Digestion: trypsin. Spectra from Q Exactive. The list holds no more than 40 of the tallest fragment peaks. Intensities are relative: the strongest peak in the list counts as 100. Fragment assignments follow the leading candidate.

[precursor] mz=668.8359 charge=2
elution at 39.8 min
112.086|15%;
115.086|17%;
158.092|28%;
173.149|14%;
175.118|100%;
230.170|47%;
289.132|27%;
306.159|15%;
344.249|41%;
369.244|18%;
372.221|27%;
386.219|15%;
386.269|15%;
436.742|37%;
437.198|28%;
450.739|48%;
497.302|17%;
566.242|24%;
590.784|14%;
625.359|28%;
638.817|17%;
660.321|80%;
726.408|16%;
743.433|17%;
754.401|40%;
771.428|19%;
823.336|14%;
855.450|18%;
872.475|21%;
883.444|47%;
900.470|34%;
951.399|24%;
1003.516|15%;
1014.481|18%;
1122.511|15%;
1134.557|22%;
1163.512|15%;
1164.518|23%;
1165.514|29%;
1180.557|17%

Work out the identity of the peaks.
| m/z | ion |
|---|---|
| 175.118 | y1 |
| 306.159 | y2 |
| 437.198 | y3 |
| 566.242 | y4 |
| 823.336 | y6 |
| 951.399 | y7 |
| 386.269 | b1 |
| 771.428 | b4 |
| 386.219 | b4(2+) |
| 900.470 | b5 |
| 450.739 | b5(2+) |
| 158.092 | y1-NH3 |
| 289.132 | y2-NH3 |
| 497.302 | b2-NH3 |
| 625.359 | b3-NH3 |
| 754.401 | b4-NH3 |
| 883.444 | b5-NH3 |
| 1014.481 | b6-NH3 |
| 743.433 | a4 |
| 872.475 | a5 |
| 660.321 | prec-NH3(2+) |
| 112.086 | R-NH3 immonium |
| 230.170 | tag ion |

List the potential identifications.
(tmt)-RQQEEMMR, 0.99

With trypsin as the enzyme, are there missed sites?
Count: 1. Location: after R1.